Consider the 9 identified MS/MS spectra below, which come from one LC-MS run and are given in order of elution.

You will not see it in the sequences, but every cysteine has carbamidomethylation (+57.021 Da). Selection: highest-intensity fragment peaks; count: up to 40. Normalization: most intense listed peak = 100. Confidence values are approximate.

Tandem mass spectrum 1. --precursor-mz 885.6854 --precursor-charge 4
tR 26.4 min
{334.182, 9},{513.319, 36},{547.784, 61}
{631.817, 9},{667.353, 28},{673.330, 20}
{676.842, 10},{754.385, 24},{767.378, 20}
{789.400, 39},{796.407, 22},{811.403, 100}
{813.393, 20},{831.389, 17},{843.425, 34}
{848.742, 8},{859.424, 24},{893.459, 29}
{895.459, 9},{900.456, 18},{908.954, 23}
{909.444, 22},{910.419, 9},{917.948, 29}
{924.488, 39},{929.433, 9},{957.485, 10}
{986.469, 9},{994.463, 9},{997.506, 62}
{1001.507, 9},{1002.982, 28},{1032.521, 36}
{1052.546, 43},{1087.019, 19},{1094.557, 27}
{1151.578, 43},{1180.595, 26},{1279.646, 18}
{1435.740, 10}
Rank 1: GNSGEPGAPGSKGDTGAKGEPGPVGVQGPPGPAGEEGKR
Certainty: 90%
Close rivals: none found
Modified residues: none
Elemental formula: C147H235N47O55
Precursor error: +2.5 ppm
Bonds covered: 11 of 38
Protein match: Collagen alpha-1(I) chain (COL1A1, P02452)
Observed mass: 3538.712 Da
Residues whose order the peaks leave open: G1-E5, P6-A8, P9-G19, P21-V24, G25-V26, P32-R39
Fragment matches:
{334.182, 9} [unknown],{513.319, 36} [unknown],{547.784, 61} [y11(2+)]
{631.817, 9} [y13-NH3(2+)],{667.353, 28} [unknown],{673.330, 20} [unknown]
{676.842, 10} [unknown],{754.385, 24} [unknown],{767.378, 20} [unknown]
{789.400, 39} [unknown],{796.407, 22} [unknown],{811.403, 100} [unknown]
{813.393, 20} [b19(2+)],{831.389, 17} [unknown],{843.425, 34} [y8]
{848.742, 8} [unknown],{859.424, 24} [unknown],{893.459, 29} [y19(2+)]
{895.459, 9} [unknown],{900.456, 18} [y9],{908.954, 23} [unknown]
{909.444, 22} [unknown],{910.419, 9} [unknown],{917.948, 29} [unknown]
{924.488, 39} [unknown],{929.433, 9} [unknown],{957.485, 10} [y31(3+)]
{986.469, 9} [unknown],{994.463, 9} [b23-H2O(2+)],{997.506, 62} [y10]
{1001.507, 9} [unknown],{1002.982, 28} [unknown],{1032.521, 36} [y34(3+)]
{1052.546, 43} [unknown],{1087.019, 19} [unknown],{1094.557, 27} [y11]
{1151.578, 43} [y12],{1180.595, 26} [unknown],{1279.646, 18} [y13]
{1435.740, 10} [y15]

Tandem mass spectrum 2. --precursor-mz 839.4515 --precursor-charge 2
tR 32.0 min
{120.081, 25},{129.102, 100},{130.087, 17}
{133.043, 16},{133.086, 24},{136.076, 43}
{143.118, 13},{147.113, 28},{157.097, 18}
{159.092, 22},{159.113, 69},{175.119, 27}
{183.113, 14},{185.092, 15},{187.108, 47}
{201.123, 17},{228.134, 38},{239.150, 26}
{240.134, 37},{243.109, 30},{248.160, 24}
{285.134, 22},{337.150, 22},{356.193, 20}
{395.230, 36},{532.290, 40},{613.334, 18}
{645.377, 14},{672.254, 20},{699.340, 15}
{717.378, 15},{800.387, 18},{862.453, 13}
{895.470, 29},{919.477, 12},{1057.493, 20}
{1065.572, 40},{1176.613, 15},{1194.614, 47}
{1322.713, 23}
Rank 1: INQKEGISYLHFTK
Certainty: 99%
Close rivals: none found
Modified residues: none
Elemental formula: C77H120N20O22
Precursor error: -0.1 ppm
Bonds covered: 10 of 13
Protein match: Fibrillin-1 (FBN1, P35555)
Observed mass: 1676.888 Da
Residues whose order the peaks leave open: I1-N2, G6-I7, S8-Y9
Fragment matches:
{120.081, 25} [Imm-F],{129.102, 100} [y1-H2O],{130.087, 17} [y1-NH3]
{133.043, 16} [unknown],{133.086, 24} [unknown],{136.076, 43} [Imm-Y]
{143.118, 13} [unknown],{147.113, 28} [y1],{157.097, 18} [unknown]
{159.092, 22} [unknown],{159.113, 69} [unknown],{175.119, 27} [unknown]
{183.113, 14} [internal IS-H2O],{185.092, 15} [unknown],{187.108, 47} [unknown]
{201.123, 17} [internal IS],{228.134, 38} [b2],{239.150, 26} [unknown]
{240.134, 37} [unknown],{243.109, 30} [internal NQ],{248.160, 24} [y2]
{285.134, 22} [internal HF],{337.150, 22} [unknown],{356.193, 20} [b3]
{395.230, 36} [y3],{532.290, 40} [y4],{613.334, 18} [b5]
{645.377, 14} [y5],{672.254, 20} [unknown],{699.340, 15} [unknown]
{717.378, 15} [y12-NH3(2+)],{800.387, 18} [unknown],{862.453, 13} [unknown]
{895.470, 29} [y7],{919.477, 12} [unknown],{1057.493, 20} [unknown]
{1065.572, 40} [y9],{1176.613, 15} [y10-H2O],{1194.614, 47} [y10]
{1322.713, 23} [y11]

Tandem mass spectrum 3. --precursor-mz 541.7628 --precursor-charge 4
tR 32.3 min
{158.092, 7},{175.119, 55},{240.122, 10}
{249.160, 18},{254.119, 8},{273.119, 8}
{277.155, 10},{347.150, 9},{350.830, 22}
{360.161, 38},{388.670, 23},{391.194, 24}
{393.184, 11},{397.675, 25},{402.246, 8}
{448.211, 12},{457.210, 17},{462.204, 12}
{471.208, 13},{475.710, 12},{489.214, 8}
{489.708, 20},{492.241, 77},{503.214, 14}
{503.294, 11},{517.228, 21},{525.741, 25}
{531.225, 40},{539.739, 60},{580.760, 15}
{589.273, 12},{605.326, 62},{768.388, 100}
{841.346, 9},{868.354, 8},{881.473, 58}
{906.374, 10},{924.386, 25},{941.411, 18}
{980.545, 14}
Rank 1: (+42.01)-M(+15.99)QASHGETFHVLYLTTDR
Certainty: 90%
Close rivals: none found
Modified residues: acetylation on the N-terminus and oxidation on M1
Elemental formula: C94H142N26O31S
Precursor error: +7.7 ppm
Bonds covered: 7 of 17
Protein match: Semaphorin-7A (SEMA7A, O75326)
Observed mass: 2163.022 Da
Residues whose order the peaks leave open: M1-H10, T16-D17
Fragment matches:
{158.092, 7} [y1-NH3],{175.119, 55} [y1],{240.122, 10} [unknown]
{249.160, 18} [internal LY-CO],{254.119, 8} [unknown],{273.119, 8} [y2-NH3]
{277.155, 10} [internal LY],{347.150, 9} [unknown],{350.830, 22} [unknown]
{360.161, 38} [unknown],{388.670, 23} [unknown],{391.194, 24} [y3]
{393.184, 11} [unknown],{397.675, 25} [unknown],{402.246, 8} [unknown]
{448.211, 12} [unknown],{457.210, 17} [unknown],{462.204, 12} [unknown]
{471.208, 13} [unknown],{475.710, 12} [unknown],{489.214, 8} [unknown]
{489.708, 20} [unknown],{492.241, 77} [y4],{503.214, 14} [unknown]
{503.294, 11} [unknown],{517.228, 21} [unknown],{525.741, 25} [unknown]
{531.225, 40} [unknown],{539.739, 60} [unknown],{580.760, 15} [unknown]
{589.273, 12} [unknown],{605.326, 62} [y5],{768.388, 100} [y6]
{841.346, 9} [unknown],{868.354, 8} [unknown],{881.473, 58} [y7]
{906.374, 10} [unknown],{924.386, 25} [unknown],{941.411, 18} [unknown]
{980.545, 14} [y8]

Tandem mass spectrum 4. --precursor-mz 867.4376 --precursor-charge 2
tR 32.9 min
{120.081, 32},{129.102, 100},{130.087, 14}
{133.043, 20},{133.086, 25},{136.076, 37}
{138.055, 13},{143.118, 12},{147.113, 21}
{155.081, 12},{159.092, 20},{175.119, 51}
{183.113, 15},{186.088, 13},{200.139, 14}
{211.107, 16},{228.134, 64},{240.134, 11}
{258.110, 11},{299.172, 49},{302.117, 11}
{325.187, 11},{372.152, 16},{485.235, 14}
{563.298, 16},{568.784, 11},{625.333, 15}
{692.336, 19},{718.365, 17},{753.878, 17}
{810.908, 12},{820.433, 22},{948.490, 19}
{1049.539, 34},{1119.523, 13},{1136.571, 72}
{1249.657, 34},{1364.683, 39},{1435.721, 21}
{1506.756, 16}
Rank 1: LNAADLSTQKETTWR
Certainty: 90%
Close rivals: none found
Modified residues: none
Elemental formula: C74H120N22O26
Precursor error: -7.9 ppm
Bonds covered: 12 of 14
Protein match: Olfactomedin-like protein 2B (OLFML2B, Q68BL8)
Observed mass: 1732.861 Da
Residues whose order the peaks leave open: T12-W14
Fragment matches:
{120.081, 32} [unknown],{129.102, 100} [unknown],{130.087, 14} [unknown]
{133.043, 20} [unknown],{133.086, 25} [unknown],{136.076, 37} [unknown]
{138.055, 13} [unknown],{143.118, 12} [unknown],{147.113, 21} [unknown]
{155.081, 12} [unknown],{159.092, 20} [Imm-W],{175.119, 51} [y1]
{183.113, 15} [unknown],{186.088, 13} [internal NA],{200.139, 14} [a2]
{211.107, 16} [b2-NH3],{228.134, 64} [b2],{240.134, 11} [unknown]
{258.110, 11} [internal AAD],{299.172, 49} [b3],{302.117, 11} [unknown]
{325.187, 11} [unknown],{372.152, 16} [internal NAAD],{485.235, 14} [b5]
{563.298, 16} [y4],{568.784, 11} [y9(2+)],{625.333, 15} [y10(2+)]
{692.336, 19} [y5],{718.365, 17} [y12(2+)],{753.878, 17} [y13(2+)]
{810.908, 12} [y14(2+)],{820.433, 22} [y6],{948.490, 19} [y7]
{1049.539, 34} [y8],{1119.523, 13} [unknown],{1136.571, 72} [y9]
{1249.657, 34} [y10],{1364.683, 39} [y11],{1435.721, 21} [y12]
{1506.756, 16} [y13]

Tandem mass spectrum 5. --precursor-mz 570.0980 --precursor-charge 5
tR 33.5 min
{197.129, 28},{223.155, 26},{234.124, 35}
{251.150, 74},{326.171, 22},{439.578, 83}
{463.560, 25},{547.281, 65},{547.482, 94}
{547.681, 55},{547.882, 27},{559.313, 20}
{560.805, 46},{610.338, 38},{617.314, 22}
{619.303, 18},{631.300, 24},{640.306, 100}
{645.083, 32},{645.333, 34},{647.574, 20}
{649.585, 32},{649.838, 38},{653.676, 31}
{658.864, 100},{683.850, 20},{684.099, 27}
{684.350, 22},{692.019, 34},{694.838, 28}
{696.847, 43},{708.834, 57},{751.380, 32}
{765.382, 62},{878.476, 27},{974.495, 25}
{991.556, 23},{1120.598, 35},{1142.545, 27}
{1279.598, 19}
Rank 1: IHENEKRLEAGDHPVELLARDFEK picked at isotope +1
Certainty: 90%
Close rivals: none found
Modified residues: none
Elemental formula: C124H197N37O40
Bonds covered: 10 of 23
Protein match: SPARC (SPARC, P09486)
Observed mass: 2845.454 Da (M+1 peak)
Residues whose order the peaks leave open: E3-K6, R7-D12, A19-K24
Fragment matches:
{197.129, 28} [unknown],{223.155, 26} [a2],{234.124, 35} [unknown]
{251.150, 74} [b2],{326.171, 22} [internal PVE],{439.578, 83} [y11(3+)]
{463.560, 25} [unknown],{547.281, 65} [y23(5+)],{547.482, 94} [y23(5+)+i]
{547.681, 55} [y23(5+)+2i],{547.882, 27} [y23(5+)+3i],{559.313, 20} [unknown]
{560.805, 46} [y9(2+)],{610.338, 38} [y10(2+)],{617.314, 22} [unknown]
{619.303, 18} [unknown],{631.300, 24} [unknown],{640.306, 100} [unknown]
{645.083, 32} [unknown],{645.333, 34} [unknown],{647.574, 20} [unknown]
{649.585, 32} [unknown],{649.838, 38} [unknown],{653.676, 31} [unknown]
{658.864, 100} [y11(2+)],{683.850, 20} [unknown],{684.099, 27} [unknown]
{684.350, 22} [unknown],{692.019, 34} [unknown],{694.838, 28} [unknown]
{696.847, 43} [b12(2+)],{708.834, 57} [unknown],{751.380, 32} [b6]
{765.382, 62} [y6],{878.476, 27} [y7],{974.495, 25} [unknown]
{991.556, 23} [y8],{1120.598, 35} [y9],{1142.545, 27} [unknown]
{1279.598, 19} [unknown]

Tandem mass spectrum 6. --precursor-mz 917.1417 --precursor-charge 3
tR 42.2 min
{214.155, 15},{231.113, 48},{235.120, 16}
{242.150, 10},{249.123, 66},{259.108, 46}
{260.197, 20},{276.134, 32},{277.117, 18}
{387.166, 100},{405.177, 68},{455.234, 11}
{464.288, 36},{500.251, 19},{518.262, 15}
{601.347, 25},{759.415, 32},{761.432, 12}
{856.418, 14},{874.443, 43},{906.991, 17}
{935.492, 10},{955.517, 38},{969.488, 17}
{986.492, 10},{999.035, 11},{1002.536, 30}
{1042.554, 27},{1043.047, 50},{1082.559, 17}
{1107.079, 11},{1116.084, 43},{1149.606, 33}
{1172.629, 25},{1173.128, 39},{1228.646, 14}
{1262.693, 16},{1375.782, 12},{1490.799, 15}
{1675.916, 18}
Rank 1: EFQLFSSPHGKDLLFKDSAHGFLK picked at isotope +1
Certainty: 90%
Close rivals: none found
Modified residues: none
Elemental formula: C129H190N32O35
Bonds covered: 18 of 23
Protein match: Serotransferrin (TF, P02787)
Observed mass: 2748.403 Da (M+1 peak)
Residues whose order the peaks leave open: E1-F2, G10-K11, S18-A19, G21-F22, L23-K24
Fragment matches:
{214.155, 15} [internal QL-CO],{231.113, 48} [unknown],{235.120, 16} [internal PH]
{242.150, 10} [internal QL],{249.123, 66} [a2],{259.108, 46} [b2-H2O]
{260.197, 20} [y2],{276.134, 32} [internal FQ],{277.117, 18} [b2]
{387.166, 100} [b3-H2O],{405.177, 68} [b3],{455.234, 11} [unknown]
{464.288, 36} [y4],{500.251, 19} [b4-H2O],{518.262, 15} [b4]
{601.347, 25} [y5],{759.415, 32} [y7],{761.432, 12} [unknown]
{856.418, 14} [unknown],{874.443, 43} [y8],{906.991, 17} [y16(2+)]
{935.492, 10} [unknown],{955.517, 38} [y17(2+)],{969.488, 17} [unknown]
{986.492, 10} [unknown],{999.035, 11} [y18(2+)],{1002.536, 30} [y9]
{1042.554, 27} [y19(2+)],{1043.047, 50} [y19(2+)+i],{1082.559, 17} [unknown]
{1107.079, 11} [y20-H2O(2+)],{1116.084, 43} [y20(2+)],{1149.606, 33} [y10]
{1172.629, 25} [y21(2+)],{1173.128, 39} [y21(2+)+i],{1228.646, 14} [unknown]
{1262.693, 16} [y11],{1375.782, 12} [y12],{1490.799, 15} [y13]
{1675.916, 18} [y15]

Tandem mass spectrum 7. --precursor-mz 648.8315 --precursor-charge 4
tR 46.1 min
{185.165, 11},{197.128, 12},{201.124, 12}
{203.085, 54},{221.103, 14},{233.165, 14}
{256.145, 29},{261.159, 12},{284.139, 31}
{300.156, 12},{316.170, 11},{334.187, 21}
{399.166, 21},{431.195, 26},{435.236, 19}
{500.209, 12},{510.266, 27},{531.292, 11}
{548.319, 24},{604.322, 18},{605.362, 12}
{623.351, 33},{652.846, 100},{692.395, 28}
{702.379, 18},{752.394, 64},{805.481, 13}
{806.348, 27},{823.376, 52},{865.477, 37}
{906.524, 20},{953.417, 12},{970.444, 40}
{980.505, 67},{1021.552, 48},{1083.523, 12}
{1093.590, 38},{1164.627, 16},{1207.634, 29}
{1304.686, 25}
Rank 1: (+42.01)-M(+15.99)HITLCDFIVPWDTLSTTQKK
Certainty: 90%
Close rivals: none found
Modified residues: acetylation on the N-terminus and oxidation on M1
Elemental formula: C116H182N28O35S2
Precursor error: +7.9 ppm
Bonds covered: 8 of 20
Protein match: Metalloproteinase inhibitor 2 (TIMP2, P16035)
Observed mass: 2591.297 Da
Residues whose order the peaks leave open: M1-I9, T17-K21
Fragment matches:
{185.165, 11} [unknown],{197.128, 12} [unknown],{201.124, 12} [unknown]
{203.085, 54} [unknown],{221.103, 14} [unknown],{233.165, 14} [unknown]
{256.145, 29} [unknown],{261.159, 12} [unknown],{284.139, 31} [unknown]
{300.156, 12} [unknown],{316.170, 11} [unknown],{334.187, 21} [unknown]
{399.166, 21} [internal PWD],{431.195, 26} [unknown],{435.236, 19} [unknown]
{500.209, 12} [unknown],{510.266, 27} [unknown],{531.292, 11} [unknown]
{548.319, 24} [unknown],{604.322, 18} [y10(2+)],{605.362, 12} [y5]
{623.351, 33} [unknown],{652.846, 100} [y11(2+)],{692.395, 28} [y6]
{702.379, 18} [y12(2+)],{752.394, 64} [unknown],{805.481, 13} [y7]
{806.348, 27} [unknown],{823.376, 52} [unknown],{865.477, 37} [unknown]
{906.524, 20} [y8],{953.417, 12} [unknown],{970.444, 40} [unknown]
{980.505, 67} [unknown],{1021.552, 48} [y9],{1083.523, 12} [unknown]
{1093.590, 38} [unknown],{1164.627, 16} [unknown],{1207.634, 29} [y10]
{1304.686, 25} [y11]

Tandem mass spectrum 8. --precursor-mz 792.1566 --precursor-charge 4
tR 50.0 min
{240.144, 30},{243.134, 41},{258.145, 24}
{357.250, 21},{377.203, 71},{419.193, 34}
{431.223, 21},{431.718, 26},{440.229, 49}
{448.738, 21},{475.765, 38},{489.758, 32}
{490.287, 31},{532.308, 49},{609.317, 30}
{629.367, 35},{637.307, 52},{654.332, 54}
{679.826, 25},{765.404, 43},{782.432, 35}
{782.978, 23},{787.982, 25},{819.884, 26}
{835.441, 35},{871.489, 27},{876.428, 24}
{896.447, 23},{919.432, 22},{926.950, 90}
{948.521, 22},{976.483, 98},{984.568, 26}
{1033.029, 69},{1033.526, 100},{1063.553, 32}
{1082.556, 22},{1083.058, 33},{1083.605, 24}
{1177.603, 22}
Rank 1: (+42.01)-M(+15.99)RDWLKNVLVTLYERDEDNNLLTEK
Certainty: 90%
Close rivals: none found
Modified residues: acetylation on the N-terminus and oxidation on M1
Elemental formula: C138H221N37O46S
Precursor error: +5.1 ppm
Bonds covered: 8 of 24
Protein match: SPARC (SPARC, P09486)
Observed mass: 3164.597 Da
Residues whose order the peaks leave open: M1-N7, Y13-L21, T23-K25
Fragment matches:
{240.144, 30} [unknown],{243.134, 41} [unknown],{258.145, 24} [y2-H2O]
{357.250, 21} [unknown],{377.203, 71} [y3],{419.193, 34} [unknown]
{431.223, 21} [unknown],{431.718, 26} [unknown],{440.229, 49} [unknown]
{448.738, 21} [unknown],{475.765, 38} [unknown],{489.758, 32} [unknown]
{490.287, 31} [y4],{532.308, 49} [unknown],{609.317, 30} [unknown]
{629.367, 35} [unknown],{637.307, 52} [unknown],{654.332, 54} [unknown]
{679.826, 25} [unknown],{765.404, 43} [unknown],{782.432, 35} [unknown]
{782.978, 23} [unknown],{787.982, 25} [unknown],{819.884, 26} [y13(2+)]
{835.441, 35} [unknown],{871.489, 27} [unknown],{876.428, 24} [y14(2+)]
{896.447, 23} [unknown],{919.432, 22} [unknown],{926.950, 90} [y15(2+)]
{948.521, 22} [unknown],{976.483, 98} [y16(2+)],{984.568, 26} [unknown]
{1033.029, 69} [y17(2+)],{1033.526, 100} [y17(2+)+i],{1063.553, 32} [unknown]
{1082.556, 22} [y18(2+)],{1083.058, 33} [y18(2+)+i],{1083.605, 24} [unknown]
{1177.603, 22} [unknown]

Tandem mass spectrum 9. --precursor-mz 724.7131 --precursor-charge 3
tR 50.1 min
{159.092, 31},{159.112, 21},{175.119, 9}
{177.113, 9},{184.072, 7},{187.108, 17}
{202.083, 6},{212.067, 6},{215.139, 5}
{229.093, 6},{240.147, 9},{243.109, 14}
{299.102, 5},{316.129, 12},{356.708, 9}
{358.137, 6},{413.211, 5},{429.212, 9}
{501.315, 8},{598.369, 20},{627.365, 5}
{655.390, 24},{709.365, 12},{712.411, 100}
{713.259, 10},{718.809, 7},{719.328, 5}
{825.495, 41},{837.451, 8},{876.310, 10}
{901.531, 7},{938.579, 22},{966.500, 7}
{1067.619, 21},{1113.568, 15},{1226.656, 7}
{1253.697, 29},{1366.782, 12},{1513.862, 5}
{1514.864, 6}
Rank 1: VSNDNQFLWELIGGPPKTR picked at isotope +1
Certainty: 90%
Close rivals: none found
Modified residues: none
Elemental formula: C98H151N27O29
Bonds covered: 12 of 18
Protein match: Thrombospondin-2 (THBS2, P35442)
Observed mass: 2171.117 Da (M+1 peak)
Residues whose order the peaks leave open: V1-S2, N3-Q6, P16-T18
Fragment matches:
{159.092, 31} [Imm-W],{159.112, 21} [a2],{175.119, 9} [y1]
{177.113, 9} [unknown],{184.072, 7} [internal SN-H2O],{187.108, 17} [b2]
{202.083, 6} [internal SN],{212.067, 6} [unknown],{215.139, 5} [unknown]
{229.093, 6} [unknown],{240.147, 9} [unknown],{243.109, 14} [internal NQ]
{299.102, 5} [unknown],{316.129, 12} [internal WE],{356.708, 9} [y7(2+)]
{358.137, 6} [internal DNQ],{413.211, 5} [unknown],{429.212, 9} [internal LWE]
{501.315, 8} [y4],{598.369, 20} [y5],{627.365, 5} [unknown]
{655.390, 24} [y6],{709.365, 12} [unknown],{712.411, 100} [y7]
{713.259, 10} [unknown],{718.809, 7} [unknown],{719.328, 5} [unknown]
{825.495, 41} [y8],{837.451, 8} [unknown],{876.310, 10} [unknown]
{901.531, 7} [unknown],{938.579, 22} [y9],{966.500, 7} [unknown]
{1067.619, 21} [y10],{1113.568, 15} [unknown],{1226.656, 7} [unknown]
{1253.697, 29} [y11],{1366.782, 12} [y12],{1513.862, 5} [y13]
{1514.864, 6} [y13+i]

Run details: Organism: Homo sapiens. Recorded for this sample: strain: primary adipose-derived stem cells; medium: StemPro E8 serum- and albumin-free medium; time: 24 h preconditioning; method: nanoUPLC C18 reversed phase, Q Exactive Plus, positive mode, label-free. The digesting enzyme was trypsin. The data were collected using HCD fragmentation.